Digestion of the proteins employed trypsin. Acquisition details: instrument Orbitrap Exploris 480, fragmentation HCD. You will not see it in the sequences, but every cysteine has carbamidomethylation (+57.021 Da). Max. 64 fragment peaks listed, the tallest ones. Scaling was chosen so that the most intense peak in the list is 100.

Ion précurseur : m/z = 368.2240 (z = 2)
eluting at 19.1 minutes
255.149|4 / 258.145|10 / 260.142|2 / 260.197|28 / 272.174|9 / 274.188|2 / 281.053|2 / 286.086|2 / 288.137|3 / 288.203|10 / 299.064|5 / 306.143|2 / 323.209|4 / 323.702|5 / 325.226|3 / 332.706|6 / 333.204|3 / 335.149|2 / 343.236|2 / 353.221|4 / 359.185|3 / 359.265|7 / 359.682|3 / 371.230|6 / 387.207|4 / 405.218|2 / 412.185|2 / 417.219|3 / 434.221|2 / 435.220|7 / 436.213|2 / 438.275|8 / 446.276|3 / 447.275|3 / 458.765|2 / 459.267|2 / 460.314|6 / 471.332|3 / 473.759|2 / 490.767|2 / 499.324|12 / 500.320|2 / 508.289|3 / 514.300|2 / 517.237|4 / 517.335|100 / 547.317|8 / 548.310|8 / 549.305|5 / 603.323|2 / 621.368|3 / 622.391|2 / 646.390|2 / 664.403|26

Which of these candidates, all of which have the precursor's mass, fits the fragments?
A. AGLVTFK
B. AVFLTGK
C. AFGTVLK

Select C (AFGTVLK). Matched b and y ions by option: 2 for A, 2 for B and 6 for C.

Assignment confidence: high
Assigned peaks:
258.145  int GTV
260.197  y2
288.137  int FGT-18
306.143  int FGT
323.702  y6-18(2+)
332.706  y6(2+)
359.265  y3
371.230  int GTVL
460.314  y4
499.324  y5-18
517.335  y5
646.390  y6-18
664.403  y6